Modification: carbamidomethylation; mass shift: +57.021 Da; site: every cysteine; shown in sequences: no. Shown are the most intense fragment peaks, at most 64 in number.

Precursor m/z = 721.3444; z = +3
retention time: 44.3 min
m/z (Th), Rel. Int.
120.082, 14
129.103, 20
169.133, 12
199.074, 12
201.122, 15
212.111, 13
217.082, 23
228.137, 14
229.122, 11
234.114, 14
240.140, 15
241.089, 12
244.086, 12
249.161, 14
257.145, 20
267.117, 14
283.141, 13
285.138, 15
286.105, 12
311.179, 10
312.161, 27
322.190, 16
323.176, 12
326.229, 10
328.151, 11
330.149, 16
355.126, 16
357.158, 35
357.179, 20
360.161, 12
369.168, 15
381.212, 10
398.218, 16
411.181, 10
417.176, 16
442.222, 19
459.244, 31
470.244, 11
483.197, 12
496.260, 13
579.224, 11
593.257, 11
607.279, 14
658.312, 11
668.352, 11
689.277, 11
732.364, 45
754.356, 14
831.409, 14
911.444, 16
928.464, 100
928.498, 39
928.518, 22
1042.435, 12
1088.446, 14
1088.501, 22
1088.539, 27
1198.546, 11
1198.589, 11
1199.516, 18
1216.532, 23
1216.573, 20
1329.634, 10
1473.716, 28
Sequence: LSESSGQGSIQCPVCLHFR, 99%
Elemental formula: C90H144N28O30S2
Calculated monoisotopic mass: 2161.0045 Da
Precursor error: +3.2 ppm
Intensity explained: 35%
Bonds covered: 9 of 18
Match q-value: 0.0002
Protein match: Ly6/PLAUR domain containing 11 (Lypd11, Q8CFJ5)
Location: 77-95
Precursor neutral mass: 2161.011 Da
Ion assignments: 120.08 is F immonium | 201.12 is b(2) | 312.16 is b(3)-18 | 322.19 is y(2) | 357.16 is internal-CPV | 398.22 is internal-LHF | 411.18 is internal-CLH | 442.22 is y(3)-17 | 459.24 is y(3) | 470.24 is internal-PVCL | 732.36 is y(5) | 911.44 is y(7)-17 | 928.50 is y(7) | 1088.50 is y(8) | 1216.53 is b(12)-18 | 1216.57 is y(9) | 1329.63 is y(10) | 1473.72 is y(12)

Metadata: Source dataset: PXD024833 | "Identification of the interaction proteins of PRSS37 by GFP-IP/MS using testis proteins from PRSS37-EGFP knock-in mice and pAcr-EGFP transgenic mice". The sample under study is from Mus musculus. The study seeks interaction partners of the testis serine protease PRSS37. GFP immunoprecipitations from testis lysates of PRSS37-EGFP knock-in heterozygous mice (three) were compared with those from pAcr-EGFP transgenic mice (three), which served as negative controls for nonspecific binding to anti-GFP beads. Sample details: material: testis; genotype: PRSS37-EGFP knock-in heterozygous; extract: anti-GFP immunoprecipitation. Proteolysis: trypsin. MS used: TripleTOF 5600.